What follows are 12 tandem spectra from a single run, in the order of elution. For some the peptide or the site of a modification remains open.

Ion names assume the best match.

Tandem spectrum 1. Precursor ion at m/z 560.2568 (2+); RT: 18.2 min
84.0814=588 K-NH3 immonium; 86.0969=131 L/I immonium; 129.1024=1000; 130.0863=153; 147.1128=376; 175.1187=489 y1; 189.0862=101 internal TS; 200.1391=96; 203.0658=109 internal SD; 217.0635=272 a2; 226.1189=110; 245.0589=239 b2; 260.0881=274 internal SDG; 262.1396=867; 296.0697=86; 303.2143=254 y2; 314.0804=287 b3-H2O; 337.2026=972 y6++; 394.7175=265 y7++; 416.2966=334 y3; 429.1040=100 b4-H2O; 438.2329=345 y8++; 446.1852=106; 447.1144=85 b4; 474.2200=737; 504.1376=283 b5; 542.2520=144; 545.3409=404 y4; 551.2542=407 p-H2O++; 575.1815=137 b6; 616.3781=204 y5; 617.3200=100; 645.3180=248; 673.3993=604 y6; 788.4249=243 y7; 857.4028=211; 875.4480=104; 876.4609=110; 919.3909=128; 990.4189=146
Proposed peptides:
1. C(pyrocam)TSDGAELKR (75%)
Neutral mass: 1118.499 Da

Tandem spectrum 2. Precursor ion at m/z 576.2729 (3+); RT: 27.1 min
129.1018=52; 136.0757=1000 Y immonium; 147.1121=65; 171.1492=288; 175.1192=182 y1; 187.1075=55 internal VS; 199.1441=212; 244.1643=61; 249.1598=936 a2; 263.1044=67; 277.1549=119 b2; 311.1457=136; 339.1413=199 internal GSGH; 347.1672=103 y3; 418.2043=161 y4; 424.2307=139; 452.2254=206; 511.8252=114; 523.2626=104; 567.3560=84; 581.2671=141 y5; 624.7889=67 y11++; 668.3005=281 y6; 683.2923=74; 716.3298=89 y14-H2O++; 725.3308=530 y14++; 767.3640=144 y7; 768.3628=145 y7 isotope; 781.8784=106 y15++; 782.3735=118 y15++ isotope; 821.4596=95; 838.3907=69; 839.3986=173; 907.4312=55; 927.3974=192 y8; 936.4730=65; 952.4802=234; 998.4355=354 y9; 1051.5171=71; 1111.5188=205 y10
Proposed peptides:
1. YIGSGHLAC(cam)VSYAGDR with an M+1 precursor (99%)
Theoretical neutral mass: 1724.7941 Da | Bonds covered: 12 of 15 | Protein's organism: Psylliodes chrysocephalus | Neutral mass: 1725.797 Da (M+1 peak)

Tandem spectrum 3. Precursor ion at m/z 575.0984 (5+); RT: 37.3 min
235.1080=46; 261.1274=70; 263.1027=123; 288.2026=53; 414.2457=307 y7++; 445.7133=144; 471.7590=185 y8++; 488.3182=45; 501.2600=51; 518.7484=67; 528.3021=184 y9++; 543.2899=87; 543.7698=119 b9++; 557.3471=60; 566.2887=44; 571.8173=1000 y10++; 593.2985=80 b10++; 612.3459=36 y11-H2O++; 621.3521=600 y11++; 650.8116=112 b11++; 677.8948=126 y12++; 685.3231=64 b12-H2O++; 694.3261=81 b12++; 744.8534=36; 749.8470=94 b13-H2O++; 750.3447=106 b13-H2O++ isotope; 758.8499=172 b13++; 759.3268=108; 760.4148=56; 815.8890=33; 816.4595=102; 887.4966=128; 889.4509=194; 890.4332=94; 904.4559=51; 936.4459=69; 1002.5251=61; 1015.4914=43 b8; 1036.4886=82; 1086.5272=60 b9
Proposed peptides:
1. YTHNKEELAVDSEIVSLDNRPVVSR with an M+1 precursor (99%)
Theoretical neutral mass: 2869.4570 Da | Bonds covered: 11 of 24 | Protein's organism: Psylliodes chrysocephalus | Neutral mass: 2870.456 Da (M+1 peak)

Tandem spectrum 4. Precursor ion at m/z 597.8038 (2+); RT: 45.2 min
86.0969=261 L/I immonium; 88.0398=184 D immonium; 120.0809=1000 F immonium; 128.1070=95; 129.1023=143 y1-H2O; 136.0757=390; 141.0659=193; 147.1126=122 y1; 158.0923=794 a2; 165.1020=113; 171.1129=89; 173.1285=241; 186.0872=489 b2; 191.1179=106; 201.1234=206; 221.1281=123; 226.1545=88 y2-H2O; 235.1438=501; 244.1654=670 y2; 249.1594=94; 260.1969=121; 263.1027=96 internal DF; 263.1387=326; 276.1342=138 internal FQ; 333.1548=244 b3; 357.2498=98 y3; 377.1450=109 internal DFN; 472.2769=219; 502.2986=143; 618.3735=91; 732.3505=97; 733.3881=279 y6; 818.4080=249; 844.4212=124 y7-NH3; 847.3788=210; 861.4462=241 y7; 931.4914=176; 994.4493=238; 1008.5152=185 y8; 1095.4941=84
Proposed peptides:
1. NAFQDFNLPK with an M+1 precursor (99%)
Theoretical neutral mass: 1192.5877 Da | Bonds covered: 6 of 9 | Neutral mass: 1193.593 Da (M+1 peak)

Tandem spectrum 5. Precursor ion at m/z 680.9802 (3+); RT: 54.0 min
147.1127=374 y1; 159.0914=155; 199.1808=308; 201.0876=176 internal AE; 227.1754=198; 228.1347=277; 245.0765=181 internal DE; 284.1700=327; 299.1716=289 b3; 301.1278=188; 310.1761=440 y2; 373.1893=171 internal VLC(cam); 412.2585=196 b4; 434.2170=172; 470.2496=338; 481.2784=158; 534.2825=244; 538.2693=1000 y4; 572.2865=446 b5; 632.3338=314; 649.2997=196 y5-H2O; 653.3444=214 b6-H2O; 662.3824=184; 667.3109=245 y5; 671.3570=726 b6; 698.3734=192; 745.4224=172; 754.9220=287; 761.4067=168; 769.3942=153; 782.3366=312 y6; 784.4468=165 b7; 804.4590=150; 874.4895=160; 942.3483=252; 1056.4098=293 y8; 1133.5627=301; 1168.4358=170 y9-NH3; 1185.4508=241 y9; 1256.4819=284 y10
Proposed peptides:
1. QAVLC(cam)VLAENC(cam)DEPMYK with an M+1 precursor (99%)
Theoretical neutral mass: 2038.9162 Da | Bonds covered: 12 of 16 | Protein's organism: Psylliodes chrysocephalus | Neutral mass: 2039.919 Da (M+1 peak)

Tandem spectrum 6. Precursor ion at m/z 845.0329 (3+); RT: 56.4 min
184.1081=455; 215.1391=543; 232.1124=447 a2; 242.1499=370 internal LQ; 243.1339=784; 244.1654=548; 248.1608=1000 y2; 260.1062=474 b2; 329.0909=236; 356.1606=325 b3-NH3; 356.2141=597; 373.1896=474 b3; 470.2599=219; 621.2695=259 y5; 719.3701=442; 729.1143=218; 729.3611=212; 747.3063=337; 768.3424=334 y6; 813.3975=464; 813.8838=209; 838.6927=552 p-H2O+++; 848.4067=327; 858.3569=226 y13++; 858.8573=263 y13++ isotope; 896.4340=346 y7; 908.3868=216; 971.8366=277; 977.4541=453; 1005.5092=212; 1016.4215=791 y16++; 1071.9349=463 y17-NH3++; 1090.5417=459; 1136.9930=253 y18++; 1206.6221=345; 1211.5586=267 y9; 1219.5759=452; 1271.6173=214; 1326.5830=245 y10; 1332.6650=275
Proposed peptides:
1. QMLQGC(cam)VEEMDWEKFEEDTK with an M+1 precursor (99%)
Theoretical neutral mass: 2531.0655 Da | Bonds covered: 10 of 19 | Protein's organism: Psylliodes chrysocephalus | Neutral mass: 2532.077 Da (M+1 peak)

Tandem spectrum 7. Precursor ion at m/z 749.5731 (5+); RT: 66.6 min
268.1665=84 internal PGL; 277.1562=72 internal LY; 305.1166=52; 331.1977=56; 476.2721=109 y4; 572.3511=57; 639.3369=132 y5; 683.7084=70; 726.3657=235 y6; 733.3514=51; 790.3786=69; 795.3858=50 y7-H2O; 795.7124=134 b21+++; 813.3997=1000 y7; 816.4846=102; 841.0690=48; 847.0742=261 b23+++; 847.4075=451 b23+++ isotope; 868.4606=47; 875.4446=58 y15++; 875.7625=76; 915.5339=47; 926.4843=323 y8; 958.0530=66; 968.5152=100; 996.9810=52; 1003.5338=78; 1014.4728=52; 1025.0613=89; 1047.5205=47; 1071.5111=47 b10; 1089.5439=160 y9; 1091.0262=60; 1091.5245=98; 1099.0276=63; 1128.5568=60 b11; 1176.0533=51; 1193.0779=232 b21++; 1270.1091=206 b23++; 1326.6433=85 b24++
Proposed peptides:
1. TSGLNFNSHIGESLFHLHTYEPGLYISSYSLEK with an M+3 precursor (90%)
Theoretical neutral mass: 3739.8158 Da | Bonds covered: 11 of 32 | Protein's organism: Psylliodes chrysocephalus | Neutral mass: 3742.829 Da (M+3 peak)

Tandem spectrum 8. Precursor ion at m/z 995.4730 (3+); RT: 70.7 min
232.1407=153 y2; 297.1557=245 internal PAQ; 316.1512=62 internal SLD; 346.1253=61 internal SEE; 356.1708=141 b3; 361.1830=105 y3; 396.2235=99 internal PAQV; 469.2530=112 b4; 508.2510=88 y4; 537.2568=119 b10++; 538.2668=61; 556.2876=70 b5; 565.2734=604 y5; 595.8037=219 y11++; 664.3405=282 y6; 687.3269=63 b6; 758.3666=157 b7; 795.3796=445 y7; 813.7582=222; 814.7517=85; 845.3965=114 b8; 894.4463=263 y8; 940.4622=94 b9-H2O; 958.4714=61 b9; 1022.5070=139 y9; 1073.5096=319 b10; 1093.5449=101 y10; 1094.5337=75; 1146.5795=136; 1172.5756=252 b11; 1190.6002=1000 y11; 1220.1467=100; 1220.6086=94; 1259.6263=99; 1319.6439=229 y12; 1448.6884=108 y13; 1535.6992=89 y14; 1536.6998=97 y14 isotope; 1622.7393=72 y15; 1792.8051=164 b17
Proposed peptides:
1. AFHISMASLDVSTSSEEPAQVMVGFEGR with an M+2 precursor (99%)
Theoretical neutral mass: 2981.3899 Da | Bonds covered: 23 of 27 | Protein's organism: Psylliodes chrysocephalus | Neutral mass: 2983.397 Da (M+2 peak)

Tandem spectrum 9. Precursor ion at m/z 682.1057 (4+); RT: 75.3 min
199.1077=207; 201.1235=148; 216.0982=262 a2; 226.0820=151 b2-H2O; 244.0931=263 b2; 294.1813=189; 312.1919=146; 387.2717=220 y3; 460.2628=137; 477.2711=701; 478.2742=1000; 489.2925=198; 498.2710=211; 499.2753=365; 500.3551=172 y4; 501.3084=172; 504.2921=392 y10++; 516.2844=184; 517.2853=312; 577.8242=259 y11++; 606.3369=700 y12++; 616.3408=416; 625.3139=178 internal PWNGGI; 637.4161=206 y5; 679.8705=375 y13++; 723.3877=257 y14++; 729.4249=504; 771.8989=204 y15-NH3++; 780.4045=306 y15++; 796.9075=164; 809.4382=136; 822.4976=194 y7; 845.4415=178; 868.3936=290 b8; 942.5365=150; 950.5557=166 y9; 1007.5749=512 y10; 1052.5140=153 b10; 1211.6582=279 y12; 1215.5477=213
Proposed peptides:
1. NEPWNGGILAINSFGFGGANAHIVLR with an M+1 precursor (98%)
Theoretical neutral mass: 2723.3932 Da | Bonds covered: 14 of 25 | Protein's organism: Psylliodes chrysocephalus | Neutral mass: 2724.394 Da (M+1 peak)

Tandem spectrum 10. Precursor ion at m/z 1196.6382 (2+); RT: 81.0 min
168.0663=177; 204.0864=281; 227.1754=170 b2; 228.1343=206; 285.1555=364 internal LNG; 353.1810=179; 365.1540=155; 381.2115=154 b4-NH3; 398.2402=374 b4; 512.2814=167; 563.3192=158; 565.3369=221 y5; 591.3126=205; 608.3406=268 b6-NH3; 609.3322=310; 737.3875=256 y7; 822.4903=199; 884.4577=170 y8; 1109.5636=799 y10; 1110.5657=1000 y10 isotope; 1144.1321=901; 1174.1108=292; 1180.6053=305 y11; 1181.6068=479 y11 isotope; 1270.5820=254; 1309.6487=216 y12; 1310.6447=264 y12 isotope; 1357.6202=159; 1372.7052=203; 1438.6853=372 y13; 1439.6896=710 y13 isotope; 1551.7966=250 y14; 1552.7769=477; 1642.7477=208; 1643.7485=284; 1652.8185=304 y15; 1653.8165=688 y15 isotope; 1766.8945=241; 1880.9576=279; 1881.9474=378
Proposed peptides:
1. LLNGLNLTIEEAPQFGDFSALK with an M+2 precursor (85%)
2. LLNGLN(deam)LTIEEAPQFGDFSALK with an M+1 precursor (10%)
Theoretical neutral mass: 2389.2529 Da | Bonds covered: 11 of 21 | Protein's organism: Psylliodes chrysocephalus | Neutral mass: 2391.262 Da (M+2 peak)

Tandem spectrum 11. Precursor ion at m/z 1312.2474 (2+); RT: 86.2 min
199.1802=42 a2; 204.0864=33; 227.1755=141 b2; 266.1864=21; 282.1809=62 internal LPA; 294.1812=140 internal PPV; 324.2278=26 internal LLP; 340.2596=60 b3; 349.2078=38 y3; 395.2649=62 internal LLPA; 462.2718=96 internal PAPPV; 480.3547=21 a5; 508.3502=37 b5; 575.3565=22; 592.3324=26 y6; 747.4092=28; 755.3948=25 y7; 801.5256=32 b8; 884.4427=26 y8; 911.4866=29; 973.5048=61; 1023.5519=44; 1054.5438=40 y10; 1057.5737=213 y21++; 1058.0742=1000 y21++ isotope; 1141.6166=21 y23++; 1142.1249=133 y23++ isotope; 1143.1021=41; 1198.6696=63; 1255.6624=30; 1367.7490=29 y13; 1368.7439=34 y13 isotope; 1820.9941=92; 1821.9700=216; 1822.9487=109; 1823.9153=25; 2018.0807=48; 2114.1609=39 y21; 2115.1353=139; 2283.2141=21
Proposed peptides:
1. ILLPAPPVPAGLDISIGLEYSGVTTK with an M+2 precursor (90%)
Theoretical neutral mass: 2620.4728 Da | Bonds covered: 10 of 25 | Protein's organism: Psylliodes chrysocephalus | Neutral mass: 2622.480 Da (M+2 peak)

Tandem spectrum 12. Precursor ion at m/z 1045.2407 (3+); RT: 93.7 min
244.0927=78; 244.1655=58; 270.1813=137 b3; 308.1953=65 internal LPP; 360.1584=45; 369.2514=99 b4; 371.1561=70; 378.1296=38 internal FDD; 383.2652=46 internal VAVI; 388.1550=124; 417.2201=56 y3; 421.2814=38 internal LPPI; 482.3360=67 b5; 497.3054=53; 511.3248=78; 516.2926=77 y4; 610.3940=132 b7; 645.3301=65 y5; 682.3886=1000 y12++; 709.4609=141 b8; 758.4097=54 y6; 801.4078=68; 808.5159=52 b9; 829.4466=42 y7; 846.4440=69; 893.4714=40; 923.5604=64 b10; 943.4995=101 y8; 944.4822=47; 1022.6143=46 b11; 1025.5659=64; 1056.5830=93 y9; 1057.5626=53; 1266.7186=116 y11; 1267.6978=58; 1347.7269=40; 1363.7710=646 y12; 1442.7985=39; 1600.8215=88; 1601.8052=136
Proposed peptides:
1. VVAVIGAVVDVQFDDELPPILNALEVQNR with an M+1 precursor (98%)
Theoretical neutral mass: 3131.6867 Da | Bonds covered: 17 of 28 | Protein's organism: Psylliodes chrysocephalus | Neutral mass: 3132.700 Da (M+1 peak)

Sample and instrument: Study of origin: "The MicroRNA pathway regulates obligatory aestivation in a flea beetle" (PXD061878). This sample is of Psylliodes chrysocephalus origin. Recorded for this sample: material: whole body, adult females (pool of 4). Protein cleavage by trypsin. The spectra come from Q Exactive, and fragmentation was by HCD.